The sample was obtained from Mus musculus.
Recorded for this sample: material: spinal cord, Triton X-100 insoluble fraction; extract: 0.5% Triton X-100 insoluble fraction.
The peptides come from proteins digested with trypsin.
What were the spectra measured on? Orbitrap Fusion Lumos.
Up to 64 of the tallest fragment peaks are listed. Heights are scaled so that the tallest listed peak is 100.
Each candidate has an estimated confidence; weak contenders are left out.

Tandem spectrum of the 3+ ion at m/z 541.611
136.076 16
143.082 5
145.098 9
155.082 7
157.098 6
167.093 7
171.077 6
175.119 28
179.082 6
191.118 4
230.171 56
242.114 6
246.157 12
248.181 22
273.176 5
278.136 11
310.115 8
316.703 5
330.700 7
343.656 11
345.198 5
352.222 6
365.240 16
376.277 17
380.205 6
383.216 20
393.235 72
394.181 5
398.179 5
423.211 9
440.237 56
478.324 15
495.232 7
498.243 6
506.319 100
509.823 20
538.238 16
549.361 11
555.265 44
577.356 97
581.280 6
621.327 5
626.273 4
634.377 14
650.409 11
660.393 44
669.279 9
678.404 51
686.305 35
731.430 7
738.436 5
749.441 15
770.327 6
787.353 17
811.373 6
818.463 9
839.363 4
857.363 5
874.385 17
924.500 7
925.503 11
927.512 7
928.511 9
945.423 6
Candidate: [+229.1629]-YLATASTMDH[+57.0215]AR (moderate, 75%) / something else (very weak, 25%)
Precursor neutral mass: 1621.811 Da
Peak assignments:
136.076 16 Imm-Y
143.082 5 ?
145.098 9 ?
155.082 7 ?
157.098 6 ?
167.093 7 ?
171.077 6 ?
175.119 28 y1
179.082 6 ?
191.118 4 ?
230.171 56 whole tag
242.114 6 ?
246.157 12 y2
248.181 22 ?
273.176 5 ?
278.136 11 y4++
310.115 8 internal-DH[+57.0215]
316.703 5 ?
330.700 7 ?
343.656 11 y5++
345.198 5 ?
352.222 6 ?
365.240 16 a1
376.277 17 ?
380.205 6 ?
383.216 20 ?
393.235 72 b1
394.181 5 y6++
398.179 5 ?
423.211 9 y3-NH3
440.237 56 y3
478.324 15 a2
495.232 7 ?
498.243 6 ?
506.319 100 b2
509.823 20 ?
538.238 16 y4-NH3
549.361 11 a3
555.265 44 y4
577.356 97 b3
581.280 6 ?
621.327 5 ?
626.273 4 ?
634.377 14 ?
650.409 11 a4
660.393 44 b4-H2O
669.279 9 y5-NH3
678.404 51 b4
686.305 35 y5
731.430 7 b5-H2O
738.436 5 ?
749.441 15 b5
770.327 6 y6-NH3
787.353 17 y6
811.373 6 ?
818.463 9 b6-H2O
839.363 4 ?
857.363 5 y7-NH3
874.385 17 y7
924.500 7 ?
925.503 11 ?
927.512 7 ?
928.511 9 ?
945.423 6 y8